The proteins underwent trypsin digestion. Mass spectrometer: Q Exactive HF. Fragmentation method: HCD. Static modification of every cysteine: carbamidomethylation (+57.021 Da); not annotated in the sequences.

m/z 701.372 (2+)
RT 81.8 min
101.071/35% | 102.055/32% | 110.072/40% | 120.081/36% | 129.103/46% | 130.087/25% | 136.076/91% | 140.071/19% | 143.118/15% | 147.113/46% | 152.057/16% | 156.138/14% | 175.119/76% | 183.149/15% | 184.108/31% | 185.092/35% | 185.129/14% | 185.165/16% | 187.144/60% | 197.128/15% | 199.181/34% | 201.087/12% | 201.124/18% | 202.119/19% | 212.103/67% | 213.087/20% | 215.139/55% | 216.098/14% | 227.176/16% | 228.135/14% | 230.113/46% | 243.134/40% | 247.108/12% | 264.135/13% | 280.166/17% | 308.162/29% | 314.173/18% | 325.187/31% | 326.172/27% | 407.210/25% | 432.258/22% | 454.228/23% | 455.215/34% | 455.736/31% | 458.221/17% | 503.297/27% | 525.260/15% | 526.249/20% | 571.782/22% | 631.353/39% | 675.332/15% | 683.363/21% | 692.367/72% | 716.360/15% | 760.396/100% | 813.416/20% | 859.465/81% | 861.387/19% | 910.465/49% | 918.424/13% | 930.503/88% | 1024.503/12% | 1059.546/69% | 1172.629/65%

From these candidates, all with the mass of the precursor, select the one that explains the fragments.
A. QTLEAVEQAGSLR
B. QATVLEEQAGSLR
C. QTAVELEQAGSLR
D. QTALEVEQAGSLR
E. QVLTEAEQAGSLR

Final answer: A, QTLEAVEQAGSLR.

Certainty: 99%
Identified fragments: a1 101.071; imm. E 102.055; y1 175.119; TL-CO internal 187.144; TL-H2O internal 197.128; EA internal 201.087; SL internal 201.124; a2 202.119; b2-H2O 212.103; b2-NH3 213.087; TL internal 215.139; AGS internal 216.098; b2 230.113; LE internal 243.134; LEA internal 314.173; b3-H2O 325.187; b3-NH3 326.172; y4 432.258; b4-H2O 454.228; b4-NH3 455.215; y5 503.297; b5-NH3 526.249; y6 631.353; parent-H2O++ 692.367; y7 760.396; y8 859.465; y9 930.503; y10 1059.546; y11 1172.629